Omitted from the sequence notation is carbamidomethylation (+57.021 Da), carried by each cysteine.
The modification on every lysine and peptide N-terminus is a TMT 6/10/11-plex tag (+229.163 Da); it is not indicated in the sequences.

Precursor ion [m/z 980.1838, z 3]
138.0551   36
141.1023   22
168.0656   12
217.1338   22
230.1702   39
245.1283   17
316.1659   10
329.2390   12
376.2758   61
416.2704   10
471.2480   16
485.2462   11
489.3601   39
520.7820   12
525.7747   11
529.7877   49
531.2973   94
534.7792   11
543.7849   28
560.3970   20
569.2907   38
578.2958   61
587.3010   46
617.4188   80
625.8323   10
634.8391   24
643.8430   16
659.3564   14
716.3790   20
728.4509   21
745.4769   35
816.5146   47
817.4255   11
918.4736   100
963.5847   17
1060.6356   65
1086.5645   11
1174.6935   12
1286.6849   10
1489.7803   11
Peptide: VSN(deam)GAGTM(ox)SVSLVADENPFAQGALK
Confidence in the match: high, 99%
Modifications: deamidation on N3 and oxidation on M8
Calculated mass: 2937.5159 Da
Mass error: +4.6 ppm
Matched intensity: 56%
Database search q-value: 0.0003
Taxon: Homo sapiens
Marked peaks: 217.1338 = internal PF-28 | 230.1702 = whole tag | 245.1283 = internal PF | 316.1659 = internal PFA | 329.2390 = b1 | 376.2758 = y1 | 416.2704 = b2 | 489.3601 = y2 | 531.2973 = b3 | 560.3970 = y3 | 617.4188 = y4 | 659.3564 = b5 | 716.3790 = b6 | 728.4509 = y5-17 | 745.4769 = y5 | 816.5146 = y6 | 817.4255 = b7 | 963.5847 = y7 | 1060.6356 = y8 | 1086.5645 = b10-64 | 1286.6849 = y10-17 | 1489.7803 = y12

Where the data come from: The specimen is from Homo sapiens. Sample details: material: lung tissue; clinical group: never-smoker lung adenocarcinoma without EGFR or ALK alteration; extract: tryptic peptides, high-pH reversed-phase fraction, global proteome; fraction: 19. The digestion used trypsin. MS2 spectra: HCD, acquired on Q Exactive.